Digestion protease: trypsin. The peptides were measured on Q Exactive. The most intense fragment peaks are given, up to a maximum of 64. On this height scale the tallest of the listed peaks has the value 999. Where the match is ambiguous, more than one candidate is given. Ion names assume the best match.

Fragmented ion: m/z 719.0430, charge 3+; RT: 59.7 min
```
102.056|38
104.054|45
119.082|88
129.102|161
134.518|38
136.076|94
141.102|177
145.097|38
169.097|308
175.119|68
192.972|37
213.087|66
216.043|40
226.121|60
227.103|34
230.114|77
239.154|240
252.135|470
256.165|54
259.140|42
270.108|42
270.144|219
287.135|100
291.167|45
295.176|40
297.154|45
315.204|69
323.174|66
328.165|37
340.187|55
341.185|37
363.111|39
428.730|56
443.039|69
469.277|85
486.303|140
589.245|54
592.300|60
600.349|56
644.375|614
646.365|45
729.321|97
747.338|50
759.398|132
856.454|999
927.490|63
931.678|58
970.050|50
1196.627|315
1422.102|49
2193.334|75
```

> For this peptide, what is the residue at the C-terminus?
Arginine [R].

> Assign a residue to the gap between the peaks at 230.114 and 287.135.
The spacing of 57.021 matches glycine (G), whose residue mass is 57.021.

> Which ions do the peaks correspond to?
104.054 (imm(M)) | 141.102 (PA-CO internal) | 169.097 (PA internal) | 175.119 (y1) | 213.087 (b2-NH3) | 230.114 (b2) | 252.135 (PAT-H2O internal) | 259.140 (a3) | 270.108 (b3-NH3) | 270.144 (PAT internal) | 287.135 (b3) | 428.730 (y8++) | 469.277 (y4-NH3) | 486.303 (y4) | 644.375 (y6) | 729.321 (b7-H2O) | 747.338 (b7) | 759.398 (y7) | 856.454 (y8) | 927.490 (y9) | 1196.627 (y12)

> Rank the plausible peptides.
TQGLTDMIVPATAPDGTPITR, very strong, 99%

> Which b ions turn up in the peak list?
b2, b3 and b7.

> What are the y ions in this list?
y1, y4, y6, y7, y8, y9 and y12.